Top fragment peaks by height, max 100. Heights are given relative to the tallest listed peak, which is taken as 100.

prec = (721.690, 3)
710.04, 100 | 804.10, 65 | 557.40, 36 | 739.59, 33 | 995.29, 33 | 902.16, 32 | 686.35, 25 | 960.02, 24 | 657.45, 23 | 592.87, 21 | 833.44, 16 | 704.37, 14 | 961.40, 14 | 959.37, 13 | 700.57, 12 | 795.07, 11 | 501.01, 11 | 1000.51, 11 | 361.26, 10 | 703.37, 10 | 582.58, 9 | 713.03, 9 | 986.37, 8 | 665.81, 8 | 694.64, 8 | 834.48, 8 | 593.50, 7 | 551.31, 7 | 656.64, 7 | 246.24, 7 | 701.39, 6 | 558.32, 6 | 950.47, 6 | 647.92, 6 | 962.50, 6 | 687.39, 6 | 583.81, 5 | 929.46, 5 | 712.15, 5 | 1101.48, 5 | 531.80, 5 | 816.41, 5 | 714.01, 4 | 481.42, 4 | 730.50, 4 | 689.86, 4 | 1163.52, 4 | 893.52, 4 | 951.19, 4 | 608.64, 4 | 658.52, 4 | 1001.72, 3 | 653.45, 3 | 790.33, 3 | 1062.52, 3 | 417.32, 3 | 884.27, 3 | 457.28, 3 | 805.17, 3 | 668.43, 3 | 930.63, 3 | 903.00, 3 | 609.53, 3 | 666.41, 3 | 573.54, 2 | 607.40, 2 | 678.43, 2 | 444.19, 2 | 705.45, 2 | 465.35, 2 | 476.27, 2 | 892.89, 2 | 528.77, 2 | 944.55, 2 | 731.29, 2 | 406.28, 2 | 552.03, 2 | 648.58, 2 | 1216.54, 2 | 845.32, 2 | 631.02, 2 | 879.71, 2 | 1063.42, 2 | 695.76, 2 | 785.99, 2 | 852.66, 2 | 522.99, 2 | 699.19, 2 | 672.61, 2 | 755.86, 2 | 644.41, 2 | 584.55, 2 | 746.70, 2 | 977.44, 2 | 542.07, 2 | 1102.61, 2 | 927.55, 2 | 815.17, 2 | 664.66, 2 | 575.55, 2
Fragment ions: y2 +AR at 246.24, y3 +D at 361.26, y5 +PV at 557.40, y6 +E at 686.35, y7 +M(ox) at 833.44, y8 +Q at 961.40, y9 +T at 1062.52, y9²⁺ at 531.80, y10 +T at 1163.52, y10²⁺ at 582.58, b4 at 457.28, b6 +PV at 653.45, b8 +YL at 929.46, b9 +A at 1000.51, b9²⁺ at 501.01, b10²⁺ +T at 551.31, b13²⁺ +TQM(ox) at 739.59, b14²⁺ +E at 804.10, b16²⁺ +PV at 902.16, b17²⁺ +D at 959.37, b18²⁺ +A at 995.29, y6-H2O at 668.43, b11-H2O²⁺ at 592.87, b14-H2O²⁺ at 795.07, y5 isotope at 558.32, y6 isotope at 687.39, y7 isotope at 834.48, b8 isotope at 930.63, y8 isotope at 962.50, y9 isotope at 1063.42
What it could be:
#1 RGDQPVYLATTQM(ox)EPVDAR (prob. 99%)
PTMs: oxidation on M13; Formula: C91H147N27O32S; Calculated monoisotopic mass: 2162.0426 Da; Neutral mass: 2162.048 Da

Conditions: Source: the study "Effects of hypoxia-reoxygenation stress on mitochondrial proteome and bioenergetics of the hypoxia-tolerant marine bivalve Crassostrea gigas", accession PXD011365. The origin of the sample is Magallana gigas. Sample details: material: gill mitochondria. Protein cleavage by trypsin. MS2 fragmentation method: CID. Expect fragment mass errors of up to 0.5 m/z.